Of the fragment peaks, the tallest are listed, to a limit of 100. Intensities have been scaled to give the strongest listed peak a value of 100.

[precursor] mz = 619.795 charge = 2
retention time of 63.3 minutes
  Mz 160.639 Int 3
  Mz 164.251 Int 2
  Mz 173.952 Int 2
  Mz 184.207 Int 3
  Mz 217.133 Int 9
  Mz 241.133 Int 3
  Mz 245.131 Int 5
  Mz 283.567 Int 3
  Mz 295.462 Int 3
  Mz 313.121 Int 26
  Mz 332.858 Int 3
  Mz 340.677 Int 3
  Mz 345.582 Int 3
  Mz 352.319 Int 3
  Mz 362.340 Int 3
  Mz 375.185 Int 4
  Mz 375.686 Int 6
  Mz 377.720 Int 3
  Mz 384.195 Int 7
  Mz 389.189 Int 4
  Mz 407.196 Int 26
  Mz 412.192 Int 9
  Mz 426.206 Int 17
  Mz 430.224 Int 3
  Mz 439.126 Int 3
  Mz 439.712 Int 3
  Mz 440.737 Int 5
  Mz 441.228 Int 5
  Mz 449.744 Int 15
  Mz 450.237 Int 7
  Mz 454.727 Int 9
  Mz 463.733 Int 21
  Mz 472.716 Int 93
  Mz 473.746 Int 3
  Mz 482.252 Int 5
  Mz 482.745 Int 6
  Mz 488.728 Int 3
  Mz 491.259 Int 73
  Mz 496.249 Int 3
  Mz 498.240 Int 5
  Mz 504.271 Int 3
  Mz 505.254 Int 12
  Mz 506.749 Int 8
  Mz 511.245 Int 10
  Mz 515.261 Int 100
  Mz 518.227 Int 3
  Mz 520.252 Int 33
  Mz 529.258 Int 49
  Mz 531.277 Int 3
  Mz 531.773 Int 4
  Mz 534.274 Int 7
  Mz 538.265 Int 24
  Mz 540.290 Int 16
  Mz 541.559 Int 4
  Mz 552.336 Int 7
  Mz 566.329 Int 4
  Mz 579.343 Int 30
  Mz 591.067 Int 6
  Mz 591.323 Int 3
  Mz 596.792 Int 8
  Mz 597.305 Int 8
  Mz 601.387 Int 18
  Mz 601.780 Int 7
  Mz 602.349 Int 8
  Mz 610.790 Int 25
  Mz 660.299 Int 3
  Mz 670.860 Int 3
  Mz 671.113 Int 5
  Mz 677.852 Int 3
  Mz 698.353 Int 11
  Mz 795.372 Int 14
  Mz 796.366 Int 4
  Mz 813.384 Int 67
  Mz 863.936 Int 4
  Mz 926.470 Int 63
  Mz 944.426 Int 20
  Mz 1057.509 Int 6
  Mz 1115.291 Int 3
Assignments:
int IM: 245.13
y2: 313.12
b7-18^2+: 340.68
b8^2+: 407.20
b4: 412.19
y3: 426.21
b9^2+: 463.73
b10-18^2+: 520.25
b10^2+: 529.26
b5: 540.29
b6: 597.31
precursor-18^2+: 610.79
b7: 698.35
b8-18: 795.37
b8: 813.38
b9: 926.47
b10: 1057.51
Peptide call: [Gln->pyro-Glu]-QSGRKGTDIMY, probability 99%
PTMs: cyclisation to pyroglutamate on the N-terminus
Calculated mass: 1237.5761 Da
Matched intensity: 39%
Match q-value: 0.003
From protein: ADP/ATP translocase 2 (SLC25A5, P05141)
Residues: 241-251
Taxon: Homo sapiens
Observed mass: 1237.575 Da
Order not fixed by the main ion series: Q1-R4

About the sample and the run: The sample was obtained from Homo sapiens. Conditions of this sample: material: peripheral blood mononuclear cells; clinical group: acute myeloid leukemia; extract: HLA-bound peptides (immunoprecipitation). Protease treatment was omitted before the peptides were measured. MS/MS fragmentation: CID.